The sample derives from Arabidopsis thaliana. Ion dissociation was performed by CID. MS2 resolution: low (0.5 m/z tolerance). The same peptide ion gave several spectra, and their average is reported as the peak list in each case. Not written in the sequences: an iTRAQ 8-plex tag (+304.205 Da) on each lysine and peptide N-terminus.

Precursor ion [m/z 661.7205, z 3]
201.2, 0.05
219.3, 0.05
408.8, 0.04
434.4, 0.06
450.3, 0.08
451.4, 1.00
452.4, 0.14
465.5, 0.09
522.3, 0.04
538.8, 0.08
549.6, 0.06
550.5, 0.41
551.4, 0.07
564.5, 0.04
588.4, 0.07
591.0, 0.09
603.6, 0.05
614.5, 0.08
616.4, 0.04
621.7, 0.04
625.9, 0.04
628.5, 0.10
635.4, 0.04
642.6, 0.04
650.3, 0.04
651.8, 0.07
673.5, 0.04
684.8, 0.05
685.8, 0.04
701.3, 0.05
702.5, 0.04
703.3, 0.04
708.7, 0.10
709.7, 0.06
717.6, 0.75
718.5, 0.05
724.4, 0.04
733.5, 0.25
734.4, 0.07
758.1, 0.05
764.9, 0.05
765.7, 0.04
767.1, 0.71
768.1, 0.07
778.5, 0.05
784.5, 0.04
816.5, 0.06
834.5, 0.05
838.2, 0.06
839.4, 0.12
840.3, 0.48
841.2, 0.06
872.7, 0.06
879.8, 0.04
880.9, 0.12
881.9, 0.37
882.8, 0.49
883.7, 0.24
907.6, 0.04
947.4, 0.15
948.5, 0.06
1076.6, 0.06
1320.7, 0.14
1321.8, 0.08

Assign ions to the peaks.
451.4 -> y1, 550.5 -> y2, 778.5 -> y4, 907.6 -> y5, 625.9 -> y8++, 733.5 -> b4, 834.5 -> b5, 1076.6 -> b7, 538.8 -> b7++, 1320.7 -> b9, 717.6 -> b10++, 767.1 -> b11++, 616.4 -> b3-H2O, 816.5 -> b5-H2O, 465.5 -> b6-H2O++, 708.7 -> b10-H2O++, 452.4 -> y1 13C, 551.4 -> y2 13C, 734.4 -> b4 13C, 1321.8 -> b9 13C

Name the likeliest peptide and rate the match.
* ESLVTLEEDLVK | high

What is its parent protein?
Serine--tRNA ligase, chloroplastic/mitochondrial (OVA7, Q8RWT8), residues 156 to 167.

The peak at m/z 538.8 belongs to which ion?
Peak m/z 538.8 -> b7++: the first 7 residues (ESLVTLE), charge 2+.

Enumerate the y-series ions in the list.
y1, y2, y4, y5 and y8.